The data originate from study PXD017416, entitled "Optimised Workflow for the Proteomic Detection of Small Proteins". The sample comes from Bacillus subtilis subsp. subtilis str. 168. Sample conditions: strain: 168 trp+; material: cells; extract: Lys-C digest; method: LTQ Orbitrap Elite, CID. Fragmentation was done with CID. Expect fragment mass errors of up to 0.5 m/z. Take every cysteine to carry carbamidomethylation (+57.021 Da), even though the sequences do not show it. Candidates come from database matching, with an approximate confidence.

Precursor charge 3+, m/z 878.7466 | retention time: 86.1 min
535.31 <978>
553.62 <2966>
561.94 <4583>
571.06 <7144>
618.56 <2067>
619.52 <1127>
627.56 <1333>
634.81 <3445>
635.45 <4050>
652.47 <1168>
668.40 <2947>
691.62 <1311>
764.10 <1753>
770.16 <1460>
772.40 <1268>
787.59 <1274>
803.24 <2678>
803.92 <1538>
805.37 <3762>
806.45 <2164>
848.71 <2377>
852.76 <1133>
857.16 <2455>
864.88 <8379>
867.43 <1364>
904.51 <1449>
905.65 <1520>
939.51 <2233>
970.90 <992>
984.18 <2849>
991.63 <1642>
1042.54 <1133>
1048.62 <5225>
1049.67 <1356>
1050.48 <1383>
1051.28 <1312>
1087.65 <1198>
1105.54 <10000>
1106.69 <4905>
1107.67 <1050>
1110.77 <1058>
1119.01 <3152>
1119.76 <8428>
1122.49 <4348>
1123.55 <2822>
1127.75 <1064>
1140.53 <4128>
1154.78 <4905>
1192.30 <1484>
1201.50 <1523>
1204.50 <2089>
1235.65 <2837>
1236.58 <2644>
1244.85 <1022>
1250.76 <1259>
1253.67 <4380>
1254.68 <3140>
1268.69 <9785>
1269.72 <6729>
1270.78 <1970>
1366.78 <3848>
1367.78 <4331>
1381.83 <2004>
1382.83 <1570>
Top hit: (carb)-AIVAHCEDNSLIYGGSVHEGTFSK (0.60)
Matched peaks:
y6	668.40
y7	805.37
y8	904.51
y9	991.63
y10	1048.62
y11	1105.54
y12	1268.69
y12²⁺	634.81
y13	1381.83
y13²⁺	691.62
y16²⁺	848.71
y19²⁺	1050.48
y20²⁺	1119.01
y21²⁺	1154.78
b5	535.31
b8	939.51
b10	1140.53
b10²⁺	571.06
b11	1253.67
b11²⁺	627.56
b12	1366.78
b18²⁺	984.18
b21²⁺	1127.75
b23²⁺	1244.85
y11-H2O	1087.65
b16-H2O²⁺	857.16
b22-H2O²⁺	1192.30
b11-H2O or b23-H2O²⁺	1235.65
y10 M+1	1049.67
y11 M+1	1106.69
b11 M+1	1254.68
y12 M+1	1269.72
y13 M+1	1382.83